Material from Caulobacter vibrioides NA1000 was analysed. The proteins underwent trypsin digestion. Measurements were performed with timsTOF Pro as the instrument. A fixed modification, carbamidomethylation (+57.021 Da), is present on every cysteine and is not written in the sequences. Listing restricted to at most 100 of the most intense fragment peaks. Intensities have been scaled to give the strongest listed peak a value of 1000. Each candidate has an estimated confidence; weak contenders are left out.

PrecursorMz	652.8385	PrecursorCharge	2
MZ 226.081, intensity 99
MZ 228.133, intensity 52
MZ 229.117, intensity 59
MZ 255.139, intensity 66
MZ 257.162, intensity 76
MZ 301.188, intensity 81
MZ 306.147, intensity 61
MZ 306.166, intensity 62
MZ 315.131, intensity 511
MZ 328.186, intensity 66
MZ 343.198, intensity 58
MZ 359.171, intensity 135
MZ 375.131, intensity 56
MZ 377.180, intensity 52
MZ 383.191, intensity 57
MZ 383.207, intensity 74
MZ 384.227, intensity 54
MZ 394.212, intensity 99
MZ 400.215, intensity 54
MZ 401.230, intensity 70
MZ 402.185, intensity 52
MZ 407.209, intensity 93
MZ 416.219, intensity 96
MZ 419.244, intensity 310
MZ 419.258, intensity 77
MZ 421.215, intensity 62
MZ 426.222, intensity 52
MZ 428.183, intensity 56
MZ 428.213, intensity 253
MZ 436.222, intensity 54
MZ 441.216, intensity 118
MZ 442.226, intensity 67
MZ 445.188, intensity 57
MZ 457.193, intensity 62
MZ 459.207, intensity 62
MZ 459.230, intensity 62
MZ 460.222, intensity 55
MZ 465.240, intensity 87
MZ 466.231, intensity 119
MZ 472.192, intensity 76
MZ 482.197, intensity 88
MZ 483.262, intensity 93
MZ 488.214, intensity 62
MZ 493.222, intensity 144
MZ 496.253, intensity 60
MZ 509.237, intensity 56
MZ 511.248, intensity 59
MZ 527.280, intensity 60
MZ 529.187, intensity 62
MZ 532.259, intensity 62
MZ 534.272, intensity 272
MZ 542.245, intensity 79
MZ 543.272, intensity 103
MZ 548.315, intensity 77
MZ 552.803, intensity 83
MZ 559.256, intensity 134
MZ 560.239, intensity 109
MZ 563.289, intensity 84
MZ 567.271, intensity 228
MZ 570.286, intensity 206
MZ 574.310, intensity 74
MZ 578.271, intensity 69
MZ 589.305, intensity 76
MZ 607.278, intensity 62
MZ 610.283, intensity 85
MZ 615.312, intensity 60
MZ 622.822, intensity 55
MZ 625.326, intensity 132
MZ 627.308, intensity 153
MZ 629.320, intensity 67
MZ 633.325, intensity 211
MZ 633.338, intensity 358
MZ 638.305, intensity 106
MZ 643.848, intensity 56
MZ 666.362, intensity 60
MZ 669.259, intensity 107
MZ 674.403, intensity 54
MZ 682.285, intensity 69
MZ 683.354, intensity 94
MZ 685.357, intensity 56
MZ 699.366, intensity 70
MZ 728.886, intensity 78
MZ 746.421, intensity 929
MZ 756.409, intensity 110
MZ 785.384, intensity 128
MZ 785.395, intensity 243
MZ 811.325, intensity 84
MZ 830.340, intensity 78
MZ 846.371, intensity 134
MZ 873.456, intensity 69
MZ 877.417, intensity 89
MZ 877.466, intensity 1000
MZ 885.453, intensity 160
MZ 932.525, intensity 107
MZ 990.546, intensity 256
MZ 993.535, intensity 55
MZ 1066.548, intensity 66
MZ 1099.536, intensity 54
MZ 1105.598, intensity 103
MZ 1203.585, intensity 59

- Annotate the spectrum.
  b3 = 315.131; IVD internal = 328.186; y3 = 419.244; b4 = 428.213; MIVD internal = 459.230; y4 = 534.272; y9^2 = 552.803; b5 = 559.256; y5 = 633.338; y6 = 746.421; y7 = 877.466; y8 = 990.546

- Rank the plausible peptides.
  AENLMIVDLMR
Conf.: 0.99

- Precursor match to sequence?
  From the calculated m/z, 652.8387, an error of -0.3 ppm follows.

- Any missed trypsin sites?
  Zero.